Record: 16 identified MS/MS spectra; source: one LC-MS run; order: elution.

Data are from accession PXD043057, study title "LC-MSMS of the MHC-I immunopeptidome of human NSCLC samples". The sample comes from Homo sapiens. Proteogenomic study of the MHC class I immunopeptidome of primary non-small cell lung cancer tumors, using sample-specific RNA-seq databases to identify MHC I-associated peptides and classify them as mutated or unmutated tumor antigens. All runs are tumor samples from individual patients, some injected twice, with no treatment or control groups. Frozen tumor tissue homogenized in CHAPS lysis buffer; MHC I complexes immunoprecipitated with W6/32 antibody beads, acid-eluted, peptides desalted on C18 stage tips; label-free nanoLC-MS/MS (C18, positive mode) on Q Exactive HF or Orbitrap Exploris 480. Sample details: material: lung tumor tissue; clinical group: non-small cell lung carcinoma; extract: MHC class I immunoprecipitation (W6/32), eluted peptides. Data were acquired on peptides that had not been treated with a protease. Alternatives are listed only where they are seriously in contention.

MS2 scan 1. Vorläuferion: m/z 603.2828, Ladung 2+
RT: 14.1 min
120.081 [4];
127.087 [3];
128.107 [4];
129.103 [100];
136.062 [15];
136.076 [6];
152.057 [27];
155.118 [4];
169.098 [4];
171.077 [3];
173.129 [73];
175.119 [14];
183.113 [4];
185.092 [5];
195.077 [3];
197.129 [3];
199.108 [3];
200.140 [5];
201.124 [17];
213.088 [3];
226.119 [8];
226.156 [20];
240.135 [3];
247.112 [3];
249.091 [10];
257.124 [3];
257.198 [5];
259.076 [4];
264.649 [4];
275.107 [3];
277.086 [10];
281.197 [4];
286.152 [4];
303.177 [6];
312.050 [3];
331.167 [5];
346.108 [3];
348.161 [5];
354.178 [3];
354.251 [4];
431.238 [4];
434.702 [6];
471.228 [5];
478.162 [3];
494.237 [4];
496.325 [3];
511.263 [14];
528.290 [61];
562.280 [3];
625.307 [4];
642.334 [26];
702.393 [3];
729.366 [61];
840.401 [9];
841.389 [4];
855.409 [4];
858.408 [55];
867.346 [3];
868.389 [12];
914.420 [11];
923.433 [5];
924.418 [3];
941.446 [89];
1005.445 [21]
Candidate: TVM(+15.99)ESNPQQR
Conf.: firm
Runners-up: -
Explained intensity: 63%
Bonds covered: 8 of 9
Fragment matches:
m/z 941.446: y8-64
m/z 173.129: a2
m/z 729.366: y6
m/z 528.290: y4
m/z 858.408: y7
m/z 642.334: y5
m/z 1005.445: y8
m/z 201.124: b2
m/z 511.263: y4-17
m/z 175.119: y1
m/z 249.091: int. M(+15.99)E-28
m/z 277.086: int. M(+15.99)E
m/z 840.401: y7-18
m/z 226.119: int. PQ
m/z 303.177: y2
m/z 348.161: b3
m/z 841.389: y7-17
m/z 259.076: int. M(+15.99)E-18
m/z 625.307: y5-17
m/z 431.238: y3
m/z 183.113: b2-18
m/z 286.152: y2-17
m/z 354.178: int. PQQ
m/z 257.124: int. QQ
m/z 478.162: int. M(+15.99)ESN
m/z 247.112: int. VM(+15.99)

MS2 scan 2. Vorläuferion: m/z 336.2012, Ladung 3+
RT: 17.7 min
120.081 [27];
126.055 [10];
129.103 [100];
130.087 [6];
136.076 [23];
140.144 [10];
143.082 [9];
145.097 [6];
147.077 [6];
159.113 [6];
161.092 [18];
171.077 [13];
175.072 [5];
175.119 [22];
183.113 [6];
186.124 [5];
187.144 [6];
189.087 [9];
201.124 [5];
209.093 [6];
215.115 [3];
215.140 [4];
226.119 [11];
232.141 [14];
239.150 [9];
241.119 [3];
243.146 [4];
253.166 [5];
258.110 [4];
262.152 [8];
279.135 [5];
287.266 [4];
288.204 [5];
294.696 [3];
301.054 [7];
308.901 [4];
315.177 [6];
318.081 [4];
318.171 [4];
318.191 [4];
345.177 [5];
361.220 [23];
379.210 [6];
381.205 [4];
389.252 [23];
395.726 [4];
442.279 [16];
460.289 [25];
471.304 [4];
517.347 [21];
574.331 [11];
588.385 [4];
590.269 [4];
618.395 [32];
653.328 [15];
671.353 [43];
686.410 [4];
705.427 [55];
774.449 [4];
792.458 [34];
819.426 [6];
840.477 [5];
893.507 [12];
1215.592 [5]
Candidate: ITSSTKTIR
Conf.: firm
Runners-up: -
Explained intensity: 29%
Bonds covered: 8 of 8
Fragment matches:
m/z 705.427: y6
m/z 792.458: y7
m/z 618.395: y5
m/z 389.252: y3
m/z 175.119: y1
m/z 517.347: y4
m/z 893.507: y8
m/z 187.144: a2
m/z 186.124: y3-18^2
m/z 288.204: y2
m/z 774.449: y7-18
m/z 215.140: b2

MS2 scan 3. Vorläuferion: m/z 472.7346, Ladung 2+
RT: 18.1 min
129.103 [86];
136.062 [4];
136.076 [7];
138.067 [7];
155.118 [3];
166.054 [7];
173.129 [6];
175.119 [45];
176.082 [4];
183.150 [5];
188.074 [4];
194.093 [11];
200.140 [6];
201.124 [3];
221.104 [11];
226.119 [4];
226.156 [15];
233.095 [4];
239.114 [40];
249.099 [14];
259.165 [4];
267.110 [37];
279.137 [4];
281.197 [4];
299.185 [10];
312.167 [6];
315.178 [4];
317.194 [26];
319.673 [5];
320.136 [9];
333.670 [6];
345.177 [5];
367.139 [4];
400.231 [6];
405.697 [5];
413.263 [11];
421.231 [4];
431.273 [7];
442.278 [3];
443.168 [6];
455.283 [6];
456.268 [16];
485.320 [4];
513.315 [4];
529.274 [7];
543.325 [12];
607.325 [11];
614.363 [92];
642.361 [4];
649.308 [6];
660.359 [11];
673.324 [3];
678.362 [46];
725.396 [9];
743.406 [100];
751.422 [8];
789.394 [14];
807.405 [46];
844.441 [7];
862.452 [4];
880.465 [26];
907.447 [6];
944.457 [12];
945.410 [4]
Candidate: HEATARLM(+15.99)
Conf.: firm
Runners-up: -
Explained intensity: 50%
Bonds covered: 5 of 7
Fragment matches:
m/z 743.406: y7-64
m/z 614.363: y6-64
m/z 678.362: y6
m/z 807.405: y7
m/z 239.114: a2
m/z 267.110: b2
m/z 249.099: b2-18
m/z 789.394: y7-18
m/z 543.325: y5-64
m/z 607.325: y5
m/z 320.136: b3-18
m/z 166.054: y1
m/z 333.670: b6^2
m/z 649.308: b6-17
m/z 400.231: int. ATAR
m/z 279.137: y2
m/z 442.278: y4-64

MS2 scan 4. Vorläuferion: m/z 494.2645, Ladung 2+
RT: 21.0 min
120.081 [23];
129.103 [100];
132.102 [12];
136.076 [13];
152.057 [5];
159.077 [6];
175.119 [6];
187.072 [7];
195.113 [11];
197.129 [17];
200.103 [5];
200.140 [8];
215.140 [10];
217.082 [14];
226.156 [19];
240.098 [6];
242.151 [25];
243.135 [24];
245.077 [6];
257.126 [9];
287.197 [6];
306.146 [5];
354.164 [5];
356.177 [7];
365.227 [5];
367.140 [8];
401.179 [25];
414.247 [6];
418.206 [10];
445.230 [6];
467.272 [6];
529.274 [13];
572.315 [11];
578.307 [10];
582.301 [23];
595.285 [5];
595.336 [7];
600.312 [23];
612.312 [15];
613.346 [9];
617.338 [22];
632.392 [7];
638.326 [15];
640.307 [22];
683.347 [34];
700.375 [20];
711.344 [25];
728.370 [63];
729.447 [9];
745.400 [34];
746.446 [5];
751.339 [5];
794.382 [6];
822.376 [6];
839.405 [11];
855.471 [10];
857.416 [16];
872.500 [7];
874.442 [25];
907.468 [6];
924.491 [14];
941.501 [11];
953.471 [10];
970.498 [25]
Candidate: DERKAQQL
Conf.: firm
Runners-up: -
Explained intensity: 35%
Bonds covered: 7 of 7
Fragment matches:
m/z 728.370: b6
m/z 242.151: y2-18
m/z 711.344: b6-17
m/z 401.179: b3
m/z 243.135: y2-17
m/z 600.312: b5
m/z 582.301: b5-18
m/z 700.375: a6
m/z 217.082: a2
m/z 529.274: b4
m/z 132.102: y1
m/z 572.315: a5
m/z 839.405: b7-17
m/z 855.471: y7-17
m/z 356.177: b6-17^2
m/z 872.500: y7
m/z 414.247: int. ERK
m/z 245.077: b2

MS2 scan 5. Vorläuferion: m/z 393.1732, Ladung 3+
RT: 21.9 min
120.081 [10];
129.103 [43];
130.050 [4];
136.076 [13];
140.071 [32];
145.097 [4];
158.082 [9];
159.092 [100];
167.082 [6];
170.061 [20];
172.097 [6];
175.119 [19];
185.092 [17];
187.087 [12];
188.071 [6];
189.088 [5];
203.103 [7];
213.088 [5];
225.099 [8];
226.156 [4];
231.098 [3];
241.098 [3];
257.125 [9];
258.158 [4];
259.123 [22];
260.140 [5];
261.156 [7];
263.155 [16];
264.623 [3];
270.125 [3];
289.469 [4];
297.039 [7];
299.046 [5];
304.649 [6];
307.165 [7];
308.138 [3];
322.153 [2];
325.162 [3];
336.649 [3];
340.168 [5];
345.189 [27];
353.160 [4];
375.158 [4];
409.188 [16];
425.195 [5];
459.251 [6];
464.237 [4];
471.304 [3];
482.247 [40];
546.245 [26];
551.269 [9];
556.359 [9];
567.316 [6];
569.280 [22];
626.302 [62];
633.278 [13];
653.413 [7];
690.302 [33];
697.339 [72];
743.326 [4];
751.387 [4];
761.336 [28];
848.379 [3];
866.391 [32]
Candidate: ETWAGSHSM(+15.99)R
Conf.: firm
Runners-up: -
Explained intensity: 56%
Bonds covered: 8 of 9
Fragment matches:
m/z 159.092: W immonium
m/z 697.339: y7-64
m/z 626.302: y6-64
m/z 482.247: y4-64
m/z 690.302: y6
m/z 761.336: y7
m/z 345.189: y3-64
m/z 546.245: y4
m/z 569.280: y5-64
m/z 175.119: y1
m/z 409.188: y3
m/z 633.278: y5
m/z 203.103: a2
m/z 213.088: b2-18
m/z 258.158: y2-64
m/z 743.326: y7-18
m/z 353.160: int. AGSH
m/z 264.623: y4-18^2
m/z 336.649: y6-18^2
m/z 308.138: y5-18^2
m/z 231.098: b2
m/z 322.153: y2

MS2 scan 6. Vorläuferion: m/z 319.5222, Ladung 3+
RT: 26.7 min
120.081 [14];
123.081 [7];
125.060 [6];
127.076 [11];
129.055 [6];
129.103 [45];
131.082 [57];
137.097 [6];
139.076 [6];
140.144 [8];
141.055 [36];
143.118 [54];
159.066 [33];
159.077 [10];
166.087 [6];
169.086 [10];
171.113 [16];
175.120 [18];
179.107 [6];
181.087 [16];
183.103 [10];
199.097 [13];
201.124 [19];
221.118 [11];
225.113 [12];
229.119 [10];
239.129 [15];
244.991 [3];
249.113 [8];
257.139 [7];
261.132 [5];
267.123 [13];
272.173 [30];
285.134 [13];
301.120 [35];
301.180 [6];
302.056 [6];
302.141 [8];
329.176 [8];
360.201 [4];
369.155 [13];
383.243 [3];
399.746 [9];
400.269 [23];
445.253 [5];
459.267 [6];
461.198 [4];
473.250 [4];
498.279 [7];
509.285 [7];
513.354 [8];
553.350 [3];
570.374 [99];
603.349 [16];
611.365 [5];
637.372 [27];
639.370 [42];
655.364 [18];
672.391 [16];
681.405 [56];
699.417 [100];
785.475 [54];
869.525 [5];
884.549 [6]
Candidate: SAVEGIKPR
Conf.: firm
Runners-up: -
Explained intensity: 37%
Bonds covered: 8 of 8
Fragment matches:
m/z 699.417: y6
m/z 570.374: y5
m/z 131.082: a2
m/z 681.405: y6-18
m/z 272.173: y2
m/z 400.269: y3
m/z 175.120: y1
m/z 159.077: b2
m/z 399.746: y7^2
m/z 513.354: y4
m/z 869.525: y8
m/z 383.243: y3-17
m/z 553.350: y5-17
Further peaks fit a co-eluting peptide: AVIGRVANR (3+, m/z 319.20): b2 171.113, y3 360.201, y4 459.267, y6 672.391, y7 785.475, y8 884.549

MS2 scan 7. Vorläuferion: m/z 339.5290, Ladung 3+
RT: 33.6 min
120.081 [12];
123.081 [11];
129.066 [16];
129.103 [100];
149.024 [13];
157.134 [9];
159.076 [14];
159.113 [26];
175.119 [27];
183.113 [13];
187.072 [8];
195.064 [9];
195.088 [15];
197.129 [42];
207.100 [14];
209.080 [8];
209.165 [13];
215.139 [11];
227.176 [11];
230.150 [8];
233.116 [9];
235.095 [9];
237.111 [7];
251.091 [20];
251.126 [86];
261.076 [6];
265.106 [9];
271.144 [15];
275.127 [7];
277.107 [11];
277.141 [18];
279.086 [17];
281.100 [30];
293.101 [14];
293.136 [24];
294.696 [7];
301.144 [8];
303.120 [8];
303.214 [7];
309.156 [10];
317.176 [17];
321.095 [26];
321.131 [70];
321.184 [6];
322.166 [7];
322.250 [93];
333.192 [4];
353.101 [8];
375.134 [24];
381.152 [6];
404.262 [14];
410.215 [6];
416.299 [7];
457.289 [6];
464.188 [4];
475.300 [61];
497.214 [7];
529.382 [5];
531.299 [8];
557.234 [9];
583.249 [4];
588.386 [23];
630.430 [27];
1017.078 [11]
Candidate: EIDAIATKR
Conf.: good
Runners-up: -
Explained intensity: 13%
Bonds covered: 5 of 8
Fragment matches:
m/z 475.300: y4
m/z 175.119: y1
m/z 588.386: y5
m/z 404.262: y3
m/z 215.139: a2
m/z 294.696: y5^2
m/z 303.214: y2
m/z 457.289: y4-18

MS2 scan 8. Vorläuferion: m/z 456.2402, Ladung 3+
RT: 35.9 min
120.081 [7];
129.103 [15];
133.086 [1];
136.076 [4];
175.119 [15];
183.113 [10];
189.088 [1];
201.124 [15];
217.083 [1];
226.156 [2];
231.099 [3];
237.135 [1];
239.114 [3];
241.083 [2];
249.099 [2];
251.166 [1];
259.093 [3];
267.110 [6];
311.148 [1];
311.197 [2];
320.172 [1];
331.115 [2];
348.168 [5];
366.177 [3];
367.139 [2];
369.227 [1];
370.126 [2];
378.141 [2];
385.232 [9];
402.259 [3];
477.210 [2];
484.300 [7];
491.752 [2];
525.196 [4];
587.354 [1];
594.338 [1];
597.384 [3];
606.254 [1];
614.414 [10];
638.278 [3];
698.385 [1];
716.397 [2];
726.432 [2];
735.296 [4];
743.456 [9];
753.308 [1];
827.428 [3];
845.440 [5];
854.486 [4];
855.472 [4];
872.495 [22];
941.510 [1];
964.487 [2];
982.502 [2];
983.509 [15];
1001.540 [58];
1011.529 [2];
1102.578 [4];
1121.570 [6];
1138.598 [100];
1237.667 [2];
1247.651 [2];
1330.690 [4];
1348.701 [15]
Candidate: EVHEEELVARR
Conf.: firm
Runners-up: -
Explained intensity: 72%
Bonds covered: 9 of 10
Fragment matches:
m/z 1138.598: y9
m/z 1001.540: y8
m/z 872.495: y7
m/z 201.124: a2
m/z 175.119: y1
m/z 614.414: y5
m/z 743.456: y6
m/z 385.232: y3-17
m/z 484.300: y4-17
m/z 267.110: int. HE
m/z 1121.570: y9-17
m/z 348.168: b3-18
m/z 735.296: b6-18
m/z 854.486: y7-18
m/z 855.472: y7-17
m/z 525.196: int. HEEE
m/z 239.114: int. HE-28
m/z 402.259: y3
m/z 597.384: y5-17
m/z 366.177: b3
m/z 259.093: int. EE
m/z 231.099: int. EE-28
m/z 241.083: int. EE-18
m/z 726.432: y6-17
m/z 1237.667: y10
m/z 477.210: b4-18
m/z 249.099: int. HE-18
m/z 251.166: y4^2
m/z 237.135: int. VH
m/z 606.254: b5-18
m/z 753.308: b6

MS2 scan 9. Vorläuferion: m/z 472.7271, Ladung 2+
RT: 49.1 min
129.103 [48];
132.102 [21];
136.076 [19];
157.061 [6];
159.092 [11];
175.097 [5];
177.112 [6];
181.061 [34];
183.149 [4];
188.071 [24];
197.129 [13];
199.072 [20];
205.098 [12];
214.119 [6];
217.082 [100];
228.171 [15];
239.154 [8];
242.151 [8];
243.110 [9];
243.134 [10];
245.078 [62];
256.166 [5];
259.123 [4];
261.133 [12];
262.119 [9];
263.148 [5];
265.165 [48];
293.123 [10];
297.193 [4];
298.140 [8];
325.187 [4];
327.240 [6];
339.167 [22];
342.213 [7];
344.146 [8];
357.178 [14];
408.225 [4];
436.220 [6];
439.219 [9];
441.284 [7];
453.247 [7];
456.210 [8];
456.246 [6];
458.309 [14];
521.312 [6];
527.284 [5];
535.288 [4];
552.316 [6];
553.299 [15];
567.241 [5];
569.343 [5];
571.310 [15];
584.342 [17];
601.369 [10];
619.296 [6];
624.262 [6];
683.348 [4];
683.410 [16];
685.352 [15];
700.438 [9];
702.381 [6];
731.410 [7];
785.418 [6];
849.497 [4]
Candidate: PDKDVQGW
Conf.: good
Runners-up: -
Explained intensity: 5%
Bonds covered: 3 of 7
Fragment matches:
m/z 205.098: y1
m/z 159.092: W immonium
m/z 262.119: y2
m/z 456.210: b4
m/z 683.348: b6

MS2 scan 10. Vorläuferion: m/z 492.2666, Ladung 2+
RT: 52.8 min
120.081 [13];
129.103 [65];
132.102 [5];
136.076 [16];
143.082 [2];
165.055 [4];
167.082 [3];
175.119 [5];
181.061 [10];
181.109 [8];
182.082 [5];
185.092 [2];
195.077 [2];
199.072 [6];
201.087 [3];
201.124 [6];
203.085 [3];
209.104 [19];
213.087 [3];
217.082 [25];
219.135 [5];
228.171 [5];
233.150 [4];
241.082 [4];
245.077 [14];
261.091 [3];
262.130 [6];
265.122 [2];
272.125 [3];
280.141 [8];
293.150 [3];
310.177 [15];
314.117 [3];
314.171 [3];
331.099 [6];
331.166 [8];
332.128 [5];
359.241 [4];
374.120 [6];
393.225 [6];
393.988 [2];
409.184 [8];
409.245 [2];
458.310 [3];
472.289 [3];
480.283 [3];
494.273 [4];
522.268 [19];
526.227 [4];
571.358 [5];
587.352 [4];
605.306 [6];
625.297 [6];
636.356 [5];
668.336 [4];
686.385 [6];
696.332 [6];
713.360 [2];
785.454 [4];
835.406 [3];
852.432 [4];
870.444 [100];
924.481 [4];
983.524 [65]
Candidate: (-17.03)-QEREVARL
Conf.: good
Runners-up: -
Explained intensity: 19%
Bonds covered: 6 of 7
Fragment matches:
m/z 983.524: precursor
m/z 696.332: b6
m/z 625.297: b5
m/z 132.102: y1
m/z 587.352: y5
m/z 526.227: b4
m/z 852.432: b7
m/z 359.241: y3
m/z 668.336: a6
m/z 241.082: b2
m/z 213.087: a2
m/z 458.310: y4
m/z 835.406: b7-17

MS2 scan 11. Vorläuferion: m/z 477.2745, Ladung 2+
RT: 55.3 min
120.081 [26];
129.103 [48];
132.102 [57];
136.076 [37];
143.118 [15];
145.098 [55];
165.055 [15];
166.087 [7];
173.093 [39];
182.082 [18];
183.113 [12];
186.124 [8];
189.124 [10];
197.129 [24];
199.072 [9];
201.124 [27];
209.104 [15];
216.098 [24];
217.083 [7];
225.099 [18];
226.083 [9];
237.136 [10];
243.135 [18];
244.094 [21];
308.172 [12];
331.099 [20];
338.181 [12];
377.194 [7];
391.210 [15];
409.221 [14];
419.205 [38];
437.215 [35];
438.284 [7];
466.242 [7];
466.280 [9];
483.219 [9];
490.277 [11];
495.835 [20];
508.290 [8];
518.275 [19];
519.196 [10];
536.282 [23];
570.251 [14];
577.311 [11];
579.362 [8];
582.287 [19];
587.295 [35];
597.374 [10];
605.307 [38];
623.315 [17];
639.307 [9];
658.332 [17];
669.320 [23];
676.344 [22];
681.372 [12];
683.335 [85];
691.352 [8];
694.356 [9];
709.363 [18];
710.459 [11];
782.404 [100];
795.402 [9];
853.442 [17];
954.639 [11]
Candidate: NELKSHIL
Conf.: good
Runners-up: ENLHSKLI - speculative
The evidence is split between these peptides.
Explained intensity: 14%
Bonds covered: 4 of 7
Fragment matches, assuming the first:
m/z 132.102: y1
m/z 216.098: a2
m/z 244.094: b2
m/z 709.363: b6
m/z 681.372: a6
m/z 710.459: y6
m/z 597.374: y5
m/z 226.083: b2-18
m/z 579.362: y5-18
m/z 691.352: b6-18

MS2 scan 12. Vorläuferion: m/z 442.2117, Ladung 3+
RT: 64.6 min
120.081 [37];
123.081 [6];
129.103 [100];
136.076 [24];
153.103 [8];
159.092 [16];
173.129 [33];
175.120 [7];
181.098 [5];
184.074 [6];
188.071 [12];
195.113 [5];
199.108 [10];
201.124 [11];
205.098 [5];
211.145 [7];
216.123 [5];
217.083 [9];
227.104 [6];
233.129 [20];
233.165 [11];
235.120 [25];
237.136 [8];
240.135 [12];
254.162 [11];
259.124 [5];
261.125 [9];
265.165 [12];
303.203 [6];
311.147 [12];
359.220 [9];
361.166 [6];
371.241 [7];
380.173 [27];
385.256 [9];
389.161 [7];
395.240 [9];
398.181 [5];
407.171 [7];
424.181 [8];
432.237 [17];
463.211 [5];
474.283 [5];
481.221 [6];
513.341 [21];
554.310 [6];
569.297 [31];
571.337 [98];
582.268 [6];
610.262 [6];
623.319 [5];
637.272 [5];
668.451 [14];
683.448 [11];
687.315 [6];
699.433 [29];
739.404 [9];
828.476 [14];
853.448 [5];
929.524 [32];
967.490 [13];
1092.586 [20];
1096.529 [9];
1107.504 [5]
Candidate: MPENNGLHARW
Conf.: good
Runners-up: -
Explained intensity: 11%
Bonds covered: 7 of 10
Fragment matches:
m/z 569.297: y4
m/z 432.237: y3
m/z 159.092: W immonium
m/z 967.490: y8
m/z 1096.529: y9
m/z 739.404: y6
m/z 205.098: y1
m/z 853.448: y7
Further peaks fit a co-eluting peptide: HPYTEKPRLW (3+, m/z 442.90): b2 235.120, b3 398.181, y3 474.283, y4 571.337, y5 699.433, y6 828.476, y7 929.524, y8 1092.586

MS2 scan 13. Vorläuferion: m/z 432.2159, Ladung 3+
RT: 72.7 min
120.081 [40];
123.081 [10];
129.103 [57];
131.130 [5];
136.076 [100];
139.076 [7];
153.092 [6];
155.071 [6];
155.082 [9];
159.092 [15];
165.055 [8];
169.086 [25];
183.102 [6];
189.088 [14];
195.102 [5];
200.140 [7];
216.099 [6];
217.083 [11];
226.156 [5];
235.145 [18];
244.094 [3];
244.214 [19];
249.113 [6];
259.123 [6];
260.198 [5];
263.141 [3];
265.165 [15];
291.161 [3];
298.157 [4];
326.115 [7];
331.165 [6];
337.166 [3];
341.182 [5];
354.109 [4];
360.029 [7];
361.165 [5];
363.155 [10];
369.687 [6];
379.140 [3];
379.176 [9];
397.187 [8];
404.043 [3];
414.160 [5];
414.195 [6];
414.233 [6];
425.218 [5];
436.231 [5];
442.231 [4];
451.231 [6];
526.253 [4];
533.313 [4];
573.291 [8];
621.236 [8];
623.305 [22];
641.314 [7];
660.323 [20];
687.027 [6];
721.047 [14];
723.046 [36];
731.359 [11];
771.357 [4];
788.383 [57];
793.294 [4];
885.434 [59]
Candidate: YVFPGASHNRF
Conf.: firm
Runners-up: -
Explained intensity: 42%
Bonds covered: 7 of 10
Fragment matches:
m/z 136.076: Y immonium
m/z 885.434: y8
m/z 788.383: y7
m/z 120.081: F immonium
m/z 660.323: y5
m/z 235.145: a2
m/z 731.359: y6
m/z 155.082: int. PG
m/z 573.291: y4
m/z 216.099: int. GAS
m/z 436.231: y3
m/z 771.357: y7-17
m/z 263.141: b2

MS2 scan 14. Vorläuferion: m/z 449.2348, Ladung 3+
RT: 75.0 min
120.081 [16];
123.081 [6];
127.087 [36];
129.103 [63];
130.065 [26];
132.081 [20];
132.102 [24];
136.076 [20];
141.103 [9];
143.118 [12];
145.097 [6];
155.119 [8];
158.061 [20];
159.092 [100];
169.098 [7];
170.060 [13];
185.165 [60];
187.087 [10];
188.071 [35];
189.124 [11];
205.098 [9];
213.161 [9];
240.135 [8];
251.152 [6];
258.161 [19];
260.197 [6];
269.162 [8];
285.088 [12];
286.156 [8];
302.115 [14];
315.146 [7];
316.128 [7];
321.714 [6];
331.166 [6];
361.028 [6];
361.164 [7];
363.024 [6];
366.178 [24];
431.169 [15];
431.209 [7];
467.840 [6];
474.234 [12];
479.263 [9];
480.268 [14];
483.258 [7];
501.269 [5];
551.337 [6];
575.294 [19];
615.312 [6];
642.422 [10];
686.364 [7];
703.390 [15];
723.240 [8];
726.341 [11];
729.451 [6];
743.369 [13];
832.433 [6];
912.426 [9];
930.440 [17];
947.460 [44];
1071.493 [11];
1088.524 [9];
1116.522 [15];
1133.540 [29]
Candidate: IVWDEKKNQW
Conf.: firm
Runners-up: -
Explained intensity: 38%
Bonds covered: 6 of 9
Fragment matches:
m/z 159.092: W immonium
m/z 185.165: a2
m/z 947.460: y7
m/z 1133.540: y8
m/z 575.294: y4
m/z 930.440: y7-17
m/z 1116.522: y8-17
m/z 703.390: y5
m/z 474.234: y7^2
m/z 187.087: y1-18
m/z 205.098: y1
m/z 213.161: b2
m/z 316.128: y2-17
m/z 315.146: y2-18
m/z 686.364: y5-17
m/z 832.433: y6
m/z 501.269: int. DEKK

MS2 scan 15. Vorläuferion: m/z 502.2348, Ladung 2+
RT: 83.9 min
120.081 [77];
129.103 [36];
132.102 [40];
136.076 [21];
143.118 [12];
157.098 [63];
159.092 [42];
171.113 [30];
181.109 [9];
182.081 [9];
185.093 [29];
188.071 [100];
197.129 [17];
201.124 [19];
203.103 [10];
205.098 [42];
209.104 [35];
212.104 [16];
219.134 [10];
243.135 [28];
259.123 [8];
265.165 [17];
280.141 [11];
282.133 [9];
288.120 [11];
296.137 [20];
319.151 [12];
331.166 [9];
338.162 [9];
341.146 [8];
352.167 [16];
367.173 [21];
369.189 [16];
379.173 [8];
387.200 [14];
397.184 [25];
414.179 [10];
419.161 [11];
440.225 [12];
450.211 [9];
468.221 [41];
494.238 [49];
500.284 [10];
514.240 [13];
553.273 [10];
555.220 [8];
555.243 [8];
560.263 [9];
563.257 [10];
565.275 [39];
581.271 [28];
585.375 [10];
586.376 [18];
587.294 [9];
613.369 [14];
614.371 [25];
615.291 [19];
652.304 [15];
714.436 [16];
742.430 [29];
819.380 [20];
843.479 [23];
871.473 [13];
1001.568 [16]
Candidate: SPTSAHAFW
Conf.: firm
Runners-up: -
Explained intensity: 40%
Bonds covered: 5 of 8
Fragment matches:
m/z 120.081: F immonium
m/z 157.098: a2
m/z 494.238: int. PTSAH
m/z 205.098: y1
m/z 159.092: W immonium
m/z 565.275: int. PTSAHA
m/z 185.093: b2
m/z 581.271: b6
m/z 397.184: int. TSAH
m/z 367.173: int. SAHA
m/z 296.137: int. SAH
m/z 819.380: y7
m/z 352.167: y2
m/z 652.304: b7
m/z 280.141: int. AHA
m/z 553.273: a6
m/z 563.257: b6-18
m/z 560.263: y4
m/z 282.133: b6-18^2

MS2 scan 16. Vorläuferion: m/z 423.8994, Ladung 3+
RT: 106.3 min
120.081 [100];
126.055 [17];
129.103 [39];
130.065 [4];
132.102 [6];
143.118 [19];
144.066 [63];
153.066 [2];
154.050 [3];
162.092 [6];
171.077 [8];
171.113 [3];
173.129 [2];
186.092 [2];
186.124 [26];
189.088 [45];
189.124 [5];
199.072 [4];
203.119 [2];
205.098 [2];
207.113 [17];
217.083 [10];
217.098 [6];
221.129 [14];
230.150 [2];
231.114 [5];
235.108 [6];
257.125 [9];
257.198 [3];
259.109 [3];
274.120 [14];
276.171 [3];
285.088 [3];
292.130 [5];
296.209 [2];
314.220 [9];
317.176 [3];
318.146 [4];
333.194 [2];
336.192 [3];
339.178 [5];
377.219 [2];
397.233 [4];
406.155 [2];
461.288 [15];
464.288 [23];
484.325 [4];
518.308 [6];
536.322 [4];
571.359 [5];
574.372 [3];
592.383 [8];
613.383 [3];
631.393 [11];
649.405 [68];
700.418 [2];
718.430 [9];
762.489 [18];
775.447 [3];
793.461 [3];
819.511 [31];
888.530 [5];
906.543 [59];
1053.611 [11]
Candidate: DTFSGIGKKFGL
Conf.: firm
Runners-up: -
Explained intensity: 65%
Bonds covered: 10 of 11
Fragment matches:
m/z 120.081: F immonium
m/z 649.405: y6
m/z 906.543: y9
m/z 189.088: a2
m/z 819.511: y8
m/z 186.124: int. GK
m/z 464.288: y4
m/z 762.489: y7
m/z 207.113: int. FS-28
m/z 461.288: int. GKKF
m/z 274.120: int. FSG-18
m/z 1053.611: y10
m/z 217.083: b2
m/z 314.220: int. GKK
m/z 592.383: y5
m/z 518.308: y10-18^2
m/z 217.098: int. FS-18
m/z 132.102: y1
m/z 235.108: int. FS
m/z 189.124: y2
m/z 888.530: y9-18
m/z 292.130: int. FSG
m/z 199.072: b2-18
m/z 276.171: int. KF
m/z 171.113: y2-18
m/z 257.198: int. KK
m/z 336.192: y3
m/z 333.194: int. KFG
m/z 205.098: int. FG